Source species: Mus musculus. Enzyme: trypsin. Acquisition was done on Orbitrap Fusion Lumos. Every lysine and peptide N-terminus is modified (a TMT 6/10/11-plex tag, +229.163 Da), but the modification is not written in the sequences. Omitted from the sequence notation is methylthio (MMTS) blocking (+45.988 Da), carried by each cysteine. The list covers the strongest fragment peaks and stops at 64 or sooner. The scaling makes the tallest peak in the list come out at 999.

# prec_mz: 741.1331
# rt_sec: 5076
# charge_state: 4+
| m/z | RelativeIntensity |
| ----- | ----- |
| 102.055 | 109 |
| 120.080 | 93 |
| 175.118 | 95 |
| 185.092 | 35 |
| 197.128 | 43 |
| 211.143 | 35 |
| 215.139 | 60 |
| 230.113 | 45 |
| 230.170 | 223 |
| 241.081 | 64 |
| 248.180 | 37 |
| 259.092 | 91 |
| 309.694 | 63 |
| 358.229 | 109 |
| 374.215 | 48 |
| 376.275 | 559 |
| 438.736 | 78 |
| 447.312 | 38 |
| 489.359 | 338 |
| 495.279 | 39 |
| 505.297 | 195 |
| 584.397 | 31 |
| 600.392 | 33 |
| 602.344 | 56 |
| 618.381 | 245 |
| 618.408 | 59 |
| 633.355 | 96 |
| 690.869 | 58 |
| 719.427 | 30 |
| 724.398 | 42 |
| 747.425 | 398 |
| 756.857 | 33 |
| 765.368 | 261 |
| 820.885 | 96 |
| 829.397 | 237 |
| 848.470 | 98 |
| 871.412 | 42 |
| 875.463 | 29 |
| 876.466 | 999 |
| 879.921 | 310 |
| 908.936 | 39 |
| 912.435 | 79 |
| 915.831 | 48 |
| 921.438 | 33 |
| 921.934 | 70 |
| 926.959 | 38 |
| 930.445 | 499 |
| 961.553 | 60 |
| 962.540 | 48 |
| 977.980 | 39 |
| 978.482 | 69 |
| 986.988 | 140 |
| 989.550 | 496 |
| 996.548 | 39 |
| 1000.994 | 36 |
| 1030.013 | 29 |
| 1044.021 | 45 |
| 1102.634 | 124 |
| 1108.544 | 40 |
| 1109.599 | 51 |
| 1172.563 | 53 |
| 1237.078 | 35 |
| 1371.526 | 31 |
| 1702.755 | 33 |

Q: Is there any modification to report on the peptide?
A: No reportable modification.

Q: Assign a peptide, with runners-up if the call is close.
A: QFLEELLTTQCDRFSQEEIK
Posterior probability: 0.99
Alternative assignments: nothing close

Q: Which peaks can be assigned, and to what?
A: 102.055: E immonium; 120.080: F immonium; 197.128: int(LT-18); 215.139: int(LT); 230.113: int(TQ); 230.170: intact tag; 241.081: int(EE-18); 259.092: int(EE); 358.229: b(1); 376.275: y(1); 489.359: y(2); 505.297: b(2); 600.392: y(3)-18; 618.381: b(3); 618.408: y(3); 633.355: y(8)^2; 690.869: y(9)^2; 719.427: a(4); 747.425: b(4); 756.857: y(10)-17^2; 765.368: y(10)^2; 820.885: y(11)-17^2; 829.397: y(11)^2; 848.470: a(5); 871.412: y(12)-17^2; 876.466: b(5); 879.921: y(12)^2; 921.438: y(13)-18^2; 921.934: y(13)-17^2; 926.959: b(13)^2; 930.445: y(13)^2; 961.553: a(6); 962.540: y(6); 977.980: y(14)-18^2; 978.482: y(14)-18^2 M+1; 986.988: y(14)^2; 989.550: b(6); 1102.634: b(7); 1109.599: y(7); 1172.563: b(17)^2; 1237.078: b(18)^2